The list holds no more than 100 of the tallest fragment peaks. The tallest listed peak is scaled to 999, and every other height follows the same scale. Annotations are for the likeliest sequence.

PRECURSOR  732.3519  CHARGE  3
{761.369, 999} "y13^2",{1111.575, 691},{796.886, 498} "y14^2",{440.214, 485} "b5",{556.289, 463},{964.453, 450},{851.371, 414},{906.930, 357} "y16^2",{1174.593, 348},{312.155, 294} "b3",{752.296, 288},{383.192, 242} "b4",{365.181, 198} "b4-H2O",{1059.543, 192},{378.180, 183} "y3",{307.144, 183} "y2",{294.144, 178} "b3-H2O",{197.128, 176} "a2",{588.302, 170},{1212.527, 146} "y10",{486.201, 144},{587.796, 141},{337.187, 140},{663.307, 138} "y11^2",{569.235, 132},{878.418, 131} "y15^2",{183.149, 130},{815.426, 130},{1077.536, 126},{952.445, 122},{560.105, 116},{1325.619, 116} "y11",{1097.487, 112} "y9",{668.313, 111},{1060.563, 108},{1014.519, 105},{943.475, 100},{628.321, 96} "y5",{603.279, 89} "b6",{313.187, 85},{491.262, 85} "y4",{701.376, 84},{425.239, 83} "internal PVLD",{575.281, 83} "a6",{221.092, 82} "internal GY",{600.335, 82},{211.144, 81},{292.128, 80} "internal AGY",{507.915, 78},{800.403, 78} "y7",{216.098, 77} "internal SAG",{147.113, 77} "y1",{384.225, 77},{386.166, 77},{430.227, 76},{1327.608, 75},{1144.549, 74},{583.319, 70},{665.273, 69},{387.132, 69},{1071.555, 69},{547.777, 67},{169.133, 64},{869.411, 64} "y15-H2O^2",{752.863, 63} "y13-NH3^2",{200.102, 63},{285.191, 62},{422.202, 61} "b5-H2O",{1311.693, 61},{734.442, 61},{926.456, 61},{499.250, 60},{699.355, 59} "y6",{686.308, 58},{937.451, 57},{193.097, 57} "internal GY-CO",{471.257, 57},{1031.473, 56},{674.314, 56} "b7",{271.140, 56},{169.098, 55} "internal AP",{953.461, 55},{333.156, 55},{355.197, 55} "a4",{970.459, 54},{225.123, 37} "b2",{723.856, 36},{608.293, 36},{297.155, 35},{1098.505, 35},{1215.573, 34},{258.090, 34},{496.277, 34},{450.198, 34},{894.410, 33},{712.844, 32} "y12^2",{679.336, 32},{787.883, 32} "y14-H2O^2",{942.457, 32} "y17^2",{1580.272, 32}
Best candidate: (-17.03)-QISAGYAPVLDC(+57.02)HTAHIAC(+57.02)K
Conf.: near certain, 99%
Modifications: cyclisation to pyroglutamate on the N-terminus, carbamidomethylation on C12 and carbamidomethylation on C19
Formula: C95H147N27O29S2
Bond coverage: 17 of 19
Taxon: Homo sapiens
Residues whose order the peaks leave open: Q1-I2, C12-H13

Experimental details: Sample species: Homo sapiens. Experimental condition: strain: NB4; material: cells; medium: RPMI-1640; method: label-free nanoLC-MS/MS, Q Exactive, Top10 HCD. Note that fragmentation was by HCD.